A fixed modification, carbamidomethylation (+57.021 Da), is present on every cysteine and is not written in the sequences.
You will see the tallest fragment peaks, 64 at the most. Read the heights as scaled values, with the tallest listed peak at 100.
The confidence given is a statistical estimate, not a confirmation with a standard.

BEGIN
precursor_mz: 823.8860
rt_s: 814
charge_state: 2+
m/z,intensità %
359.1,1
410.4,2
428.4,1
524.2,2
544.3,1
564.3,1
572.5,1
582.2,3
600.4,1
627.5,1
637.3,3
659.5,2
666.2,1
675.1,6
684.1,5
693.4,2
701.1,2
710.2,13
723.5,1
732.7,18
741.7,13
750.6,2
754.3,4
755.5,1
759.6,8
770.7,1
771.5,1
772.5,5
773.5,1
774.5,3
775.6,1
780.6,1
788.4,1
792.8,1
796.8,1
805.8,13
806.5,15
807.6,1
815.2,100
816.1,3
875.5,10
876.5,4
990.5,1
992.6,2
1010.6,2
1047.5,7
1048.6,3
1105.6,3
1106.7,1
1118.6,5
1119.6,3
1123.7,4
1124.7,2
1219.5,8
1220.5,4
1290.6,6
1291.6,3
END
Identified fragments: y6 637.3, y7 774.5, y8 875.5, y10 1047.5, y11 1118.6, y12 1219.5, y13 1290.6, y14 2+ 710.2, y15 2+ 759.6, b8 772.5, b10 1010.6, b11 1123.7, b14 2+ 684.1, b15 2+ 741.7, b8-H2O 754.3, b11-H2O 1105.6, precursor-H2O 2+ 815.2, b8 isotope 773.5, y7 isotope 775.6, y8 isotope 876.5, y10 isotope 1048.6, y11 isotope 1119.6, b11 isotope 1124.7, y12 isotope 1220.5, y13 isotope 1291.6
Proposed peptide: EVKATAGDTHLGGEDF
Match probability: 99%
Not ruled out: none found
Modifications: none
Calculated mass: 1645.7584 Da
Error: -0.6 ppm
Explained intensity: 70%
Bonds covered: 12 of 15
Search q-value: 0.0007
Observed mass: 1645.757 Da

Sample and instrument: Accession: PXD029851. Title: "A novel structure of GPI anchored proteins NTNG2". The analysed material came from Homo sapiens. Sample conditions: strain: Expi293F; material: purified protein from PI-PLC-released cell supernatant; genotype: transient expression of HA-NTNG2; extract: HA affinity purification, in-gel chymotrypsin digest. The peptides come from proteins digested with chymotrypsin. MS instrument: LTQ Orbitrap Velos. Low-resolution MS/MS; allow 0.5 m/z on fragment masses.